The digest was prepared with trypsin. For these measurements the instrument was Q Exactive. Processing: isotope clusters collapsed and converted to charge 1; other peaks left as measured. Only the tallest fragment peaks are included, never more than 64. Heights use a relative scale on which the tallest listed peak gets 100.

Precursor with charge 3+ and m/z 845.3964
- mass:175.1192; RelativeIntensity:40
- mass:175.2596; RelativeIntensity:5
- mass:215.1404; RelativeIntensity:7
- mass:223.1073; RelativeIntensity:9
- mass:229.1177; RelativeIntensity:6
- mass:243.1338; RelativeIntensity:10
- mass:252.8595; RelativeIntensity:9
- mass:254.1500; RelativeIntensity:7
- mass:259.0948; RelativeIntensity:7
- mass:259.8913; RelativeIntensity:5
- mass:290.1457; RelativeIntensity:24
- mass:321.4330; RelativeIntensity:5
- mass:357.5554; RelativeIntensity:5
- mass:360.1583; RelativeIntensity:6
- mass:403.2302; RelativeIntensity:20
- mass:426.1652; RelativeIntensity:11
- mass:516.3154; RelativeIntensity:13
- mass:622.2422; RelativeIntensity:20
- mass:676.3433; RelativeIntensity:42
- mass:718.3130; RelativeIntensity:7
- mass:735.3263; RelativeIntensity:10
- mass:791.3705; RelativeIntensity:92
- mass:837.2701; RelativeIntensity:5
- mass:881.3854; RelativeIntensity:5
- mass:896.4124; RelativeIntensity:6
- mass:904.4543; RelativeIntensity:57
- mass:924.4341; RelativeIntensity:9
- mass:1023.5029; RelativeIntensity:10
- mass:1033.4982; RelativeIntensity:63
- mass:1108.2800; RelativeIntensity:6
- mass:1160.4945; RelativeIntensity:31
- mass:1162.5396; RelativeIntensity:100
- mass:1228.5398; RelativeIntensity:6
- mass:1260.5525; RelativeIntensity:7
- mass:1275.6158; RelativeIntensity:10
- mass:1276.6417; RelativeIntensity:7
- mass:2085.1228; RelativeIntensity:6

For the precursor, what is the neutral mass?
With 1.00728 as the proton mass, (m/z − 1.00728) × 3 = 2533.167 Da.

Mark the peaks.
175.1192 -> y1 | 290.1457 -> y2 | 403.2302 -> y3 | 516.3154 -> y4 | 676.3433 -> y5 | 791.3705 -> y6 | 904.4543 -> y7 | 1033.4982 -> y8 | 1162.5396 -> y9 | 1275.6158 -> y10 | 622.2422 -> b5 | 735.3263 -> b6 | 1160.4945 -> b9 | 215.1404 -> internal EI-CO | 229.1177 -> internal ID | 243.1338 -> internal EI | 426.1652 -> internal YFD

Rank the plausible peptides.
YTNNEIYFDVIEEIDC[Carbamidomethyl]IIDR
Posterior probability: 0.99

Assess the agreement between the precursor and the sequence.
The calculated m/z comes out at 845.3967, for an error of -0.4 ppm.

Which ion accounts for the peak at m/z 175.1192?
The peak at m/z 175.1192 is y1: the last residue (R), charge 1+.